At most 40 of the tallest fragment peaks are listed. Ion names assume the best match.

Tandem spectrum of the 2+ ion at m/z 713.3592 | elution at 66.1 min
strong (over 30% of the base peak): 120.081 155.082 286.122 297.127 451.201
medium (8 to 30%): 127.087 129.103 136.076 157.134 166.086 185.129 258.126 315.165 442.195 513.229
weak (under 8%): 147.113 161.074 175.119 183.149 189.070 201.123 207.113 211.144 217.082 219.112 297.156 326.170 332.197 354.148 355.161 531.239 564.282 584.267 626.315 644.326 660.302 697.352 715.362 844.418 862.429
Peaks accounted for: y1 = 166.086; y2 = 297.127; y3 = 354.148; y4 = 451.201; y5 = 564.282; b2 = 185.129; b7 = 644.326; b8 = 715.362; b9 = 862.429; b7-H2O = 626.315; b8-H2O = 697.352; b9-H2O = 844.418; a2 = 157.134; int PG-CO = 127.087; int PG = 155.082; int GM-CO = 161.074; int IP-CO = 183.149; int GM = 189.070; int IS = 201.123; int IP = 211.144; int SE = 217.082; int AF = 219.112; int PGM = 286.122; int SGVA = 315.165; int AFI = 332.197; immonium F = 120.081
Top candidate: AISESGVAFIPGMF - 99%
Modified residues: none
Calculated monoisotopic mass: 1424.7010 Da
Matched intensity: 81%
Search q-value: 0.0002
Taxon: Mus musculus
Stretches of unproven order: A1-I2, S3-V7

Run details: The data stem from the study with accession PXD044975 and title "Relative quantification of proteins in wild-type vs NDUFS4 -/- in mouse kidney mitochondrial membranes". Organism: Mus musculus. Conditions of this sample: material: kidney mitochondrial membranes; genotype: wild type; health: healthy; time: age 4-5 weeks. Proteins were subjected to digestion with trypsin. How were the spectra acquired? On Q Exactive HF, using HCD.